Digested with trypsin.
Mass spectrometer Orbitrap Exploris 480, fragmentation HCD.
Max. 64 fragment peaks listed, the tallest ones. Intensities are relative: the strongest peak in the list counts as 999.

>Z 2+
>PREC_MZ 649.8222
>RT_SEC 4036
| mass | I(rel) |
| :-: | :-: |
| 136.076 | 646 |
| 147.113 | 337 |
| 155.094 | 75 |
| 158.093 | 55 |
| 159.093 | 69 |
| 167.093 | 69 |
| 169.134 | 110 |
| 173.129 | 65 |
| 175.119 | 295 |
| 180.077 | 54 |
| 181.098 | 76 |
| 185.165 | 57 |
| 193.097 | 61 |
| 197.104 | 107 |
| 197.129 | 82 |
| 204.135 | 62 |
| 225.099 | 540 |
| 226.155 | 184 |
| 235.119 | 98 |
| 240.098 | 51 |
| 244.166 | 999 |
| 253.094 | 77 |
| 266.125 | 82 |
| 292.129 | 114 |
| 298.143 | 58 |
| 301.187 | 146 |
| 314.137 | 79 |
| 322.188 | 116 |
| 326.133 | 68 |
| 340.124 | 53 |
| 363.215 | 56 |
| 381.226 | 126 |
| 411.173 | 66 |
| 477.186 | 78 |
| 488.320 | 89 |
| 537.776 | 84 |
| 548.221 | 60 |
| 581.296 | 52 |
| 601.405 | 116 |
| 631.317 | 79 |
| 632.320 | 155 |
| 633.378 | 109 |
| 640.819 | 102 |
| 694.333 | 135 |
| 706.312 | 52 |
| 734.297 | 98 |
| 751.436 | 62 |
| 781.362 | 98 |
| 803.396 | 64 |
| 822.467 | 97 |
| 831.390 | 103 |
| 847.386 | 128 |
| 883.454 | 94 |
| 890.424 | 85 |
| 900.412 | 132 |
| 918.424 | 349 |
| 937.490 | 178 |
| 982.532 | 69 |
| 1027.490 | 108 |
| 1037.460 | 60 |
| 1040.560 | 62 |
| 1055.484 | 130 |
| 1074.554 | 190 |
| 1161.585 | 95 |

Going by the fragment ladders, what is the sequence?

Neutral mass 1297.630 Da (precursor m/z 649.8222, 2+).

y ladder as read from the C-terminus, with water plus a proton (19.018) as the base:
y1 147.113: +128.095 = K
y2 244.166: +97.053 = P
y3 381.226: +137.060 = H
y? 822.467: +441.241 = residues not identified by this step
y? 937.490: +115.023 = D
y? 1074.554: +137.064 = H
y? 1161.585: +87.031 = S
Spacing between the final y ion and MH+: 137.05 = H

Reading the b ions from the N-terminus, with a proton (1.007) as the start:
b2 225.099: +224.092 = a gap (could be H + S, in either order)
b4 477.186: +252.087 = a gap (could be D + H, in either order)
b5 548.221: +71.035 = A
b6 734.297: +186.076 = W
b7 847.386: +113.089 = L/I
b8 918.424: +71.038 = A
b9 1055.484: +137.060 = H
Delta (MH+ - H2O - last b): 225.14 = a gap (could be K + P, in either order)

The peptide that matches is HSHDAWLAHPK, with a calculated mass of 1297.632 Da. The mass differences alone cannot distinguish L from I.

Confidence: 0.99
Matched peaks: 244.166 y2 | 225.099 b2 | 918.424 b8 | 147.113 y1 | 1074.554 y9 | 226.155 y2-18 | 937.490 y8 | 900.412 b8-18 | 1055.484 b9 | 847.386 b7 | 381.226 y3 | 322.188 internal LAH | 1027.490 a9 | 197.104 a2 | 640.819 precursor-18^2 | 235.119 internal HP | 734.297 b6 | 822.467 y7 | 1161.585 y10 | 890.424 a8 | 537.776 y9^2 | 477.186 b4 | 253.094 internal HD | 159.093 imm(W) | 548.221 b5 | 363.215 y3-18 | 340.124 internal SHD | 581.296 y10^2 | 706.312 a6